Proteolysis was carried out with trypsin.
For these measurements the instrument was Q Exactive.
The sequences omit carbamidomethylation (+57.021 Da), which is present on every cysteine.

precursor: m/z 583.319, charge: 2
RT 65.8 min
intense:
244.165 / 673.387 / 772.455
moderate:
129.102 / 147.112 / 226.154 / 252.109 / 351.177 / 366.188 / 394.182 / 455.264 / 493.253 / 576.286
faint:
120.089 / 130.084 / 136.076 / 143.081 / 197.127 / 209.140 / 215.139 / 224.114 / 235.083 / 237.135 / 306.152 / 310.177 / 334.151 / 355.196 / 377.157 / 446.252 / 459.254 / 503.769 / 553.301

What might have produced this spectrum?
  [+43.0058]-VNHVTLSQPK - 0.90

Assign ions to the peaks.
147.112 y1, 244.165 y2, 459.254 y4, 673.387 y6, 772.455 y7, 455.264 y8(2+), 143.081 b1, 394.182 b3, 493.253 b4, 129.102 y1-H2O, 130.084 y1-NH3, 226.154 y2-H2O, 355.196 y3-NH3, 446.252 y8-H2O(2+), 503.769 y9-NH3(2+), 377.157 b3-NH3, 576.286 b5-H2O, 366.188 a3, 197.127 internal-TL-H2O, 209.140 internal-HV-CO, 215.139 internal-TL, 224.114 internal-NH-CO, 237.135 internal-HV, 252.109 internal-NH, 351.177 internal-NHV

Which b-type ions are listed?
b1, b3 and b4.

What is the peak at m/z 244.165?
That peak, m/z 244.165, is y2: the last 2 residues (PK), charge 1+.